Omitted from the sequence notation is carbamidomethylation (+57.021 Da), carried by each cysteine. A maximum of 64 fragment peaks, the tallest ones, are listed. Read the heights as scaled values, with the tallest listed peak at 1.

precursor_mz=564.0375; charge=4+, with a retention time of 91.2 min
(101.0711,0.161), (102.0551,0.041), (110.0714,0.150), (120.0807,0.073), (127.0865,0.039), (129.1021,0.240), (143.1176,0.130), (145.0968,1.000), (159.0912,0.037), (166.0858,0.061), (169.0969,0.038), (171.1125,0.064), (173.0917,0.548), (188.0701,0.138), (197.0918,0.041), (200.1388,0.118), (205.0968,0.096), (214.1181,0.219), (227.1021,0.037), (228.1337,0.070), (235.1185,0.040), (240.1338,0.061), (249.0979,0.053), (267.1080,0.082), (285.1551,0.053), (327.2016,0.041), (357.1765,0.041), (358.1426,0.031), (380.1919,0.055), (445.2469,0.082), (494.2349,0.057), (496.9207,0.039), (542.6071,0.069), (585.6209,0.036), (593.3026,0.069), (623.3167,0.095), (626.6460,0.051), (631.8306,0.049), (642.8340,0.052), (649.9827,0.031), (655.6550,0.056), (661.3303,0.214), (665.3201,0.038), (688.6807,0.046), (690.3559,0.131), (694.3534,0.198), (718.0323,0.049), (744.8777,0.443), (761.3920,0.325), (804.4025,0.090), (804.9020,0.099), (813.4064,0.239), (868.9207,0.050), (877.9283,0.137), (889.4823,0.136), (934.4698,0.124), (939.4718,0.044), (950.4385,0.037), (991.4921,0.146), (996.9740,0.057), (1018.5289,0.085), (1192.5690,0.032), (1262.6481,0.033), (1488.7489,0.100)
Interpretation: TAVNLEHPEMLEKASRELW, firm
Mods: none | Chemical formula: C99H157N27O31S | Calculated monoisotopic mass: 2252.1260 Da | Precursor mass error: -2.2 ppm | Intensity explained: 79% | Backbone bonds with an ion: 13 of 18 | Protein: Glutathione S-transferase kappa 1 (GSTK1, Q9Y2Q3) | Protein's organism: Homo sapiens | Neutral mass: 2252.121 Da | Residues whose order the peaks leave open: P8-E9, M10-L11, S15-L18
Annotated peaks: y1 (205.0968), y5 (690.3559), y6 (761.3920), y7 (889.4823), y7²⁺ (445.2469), y8 (1018.5289), y10 (1262.6481), y10²⁺ (631.8306), y12 (1488.7489), y12²⁺ (744.8777), y12³⁺ (496.9207), y13²⁺ (813.4064), y13³⁺ (542.6071), y14²⁺ (877.9283), y14³⁺ (585.6209), y15²⁺ (934.4698), y15³⁺ (623.3167), y16³⁺ (661.3303), y17³⁺ (694.3534), y18³⁺ (718.0323), b2 (173.0917), y13-H2O²⁺ (804.4025), y14-H2O²⁺ (868.9207), a2 (145.0968), int AV-CO (143.1176), int AV (171.1125), int KA (200.1388), int VN (214.1181), int PE (227.1021), int NL (228.1337), int HP (235.1185), int EH-H2O (249.0979), int EH (267.1080), int AVN (285.1551), int VNL (327.2016), int NLE (357.1765), int PEM (358.1426), int LEH (380.1919), int NLEH (494.2349), imm E (102.0551), imm H (110.0714), imm W (159.0912), y13-H2O²⁺+i (804.9020)

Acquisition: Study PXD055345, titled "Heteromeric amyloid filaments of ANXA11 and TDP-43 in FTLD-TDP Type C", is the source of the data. The specimen is from Homo sapiens. Conditions of this sample: material: prefrontal cortex, sarkosyl-insoluble filament extract; clinical group: FTLD-TDP type C; extract: sarkosyl-insoluble, chymotrypsin digest; fraction: 4. For digestion, chymotrypsin was used. Fragmentation by HCD; spectra measured on Q Exactive Plus.